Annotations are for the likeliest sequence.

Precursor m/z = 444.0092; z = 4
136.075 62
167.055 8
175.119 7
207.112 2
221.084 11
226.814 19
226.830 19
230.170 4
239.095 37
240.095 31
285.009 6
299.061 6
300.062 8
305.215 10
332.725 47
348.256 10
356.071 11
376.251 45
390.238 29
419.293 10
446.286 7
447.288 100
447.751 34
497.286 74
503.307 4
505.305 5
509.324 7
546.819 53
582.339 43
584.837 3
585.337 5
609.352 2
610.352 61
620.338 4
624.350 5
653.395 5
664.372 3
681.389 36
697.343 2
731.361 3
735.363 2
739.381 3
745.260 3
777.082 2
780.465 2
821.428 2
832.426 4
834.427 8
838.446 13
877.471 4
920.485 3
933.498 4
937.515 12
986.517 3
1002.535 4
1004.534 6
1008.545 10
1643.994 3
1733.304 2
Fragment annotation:
* 175.119 = y1+ +R
* 332.725 = y3++ +GK(tmtpro)
* 390.238 = y4++ +D
* 447.751 = y5++ +D
* 497.286 = y6++ +V
* 546.819 = y7++ +V
* 582.339 = y8++ +A
* 376.251 = b1+ +(tmtpro)-A
* 447.288 = b2+ +A
* 610.352 = b3+ +Y
* 681.389 = b4+ +A
* 877.471 = y5-NH3+
* 348.256 = a1+
* 419.293 = a2+
* 653.395 = a4+
* 136.075 = imm. Y
* 305.215 = tag ion
Best hit: (tmtpro)-AAYAVVDDGK(tmtpro)R (0.99)
Calculated monoisotopic mass: 1772.0078 Da; Precursor error: -0.0 ppm; Bonds covered: 9 of 10; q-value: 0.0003; Neutral mass: 1772.008 Da; Order taken from the database: G9-K10

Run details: The digesting enzyme was trypsin. What were the spectra measured on? Orbitrap Fusion Lumos.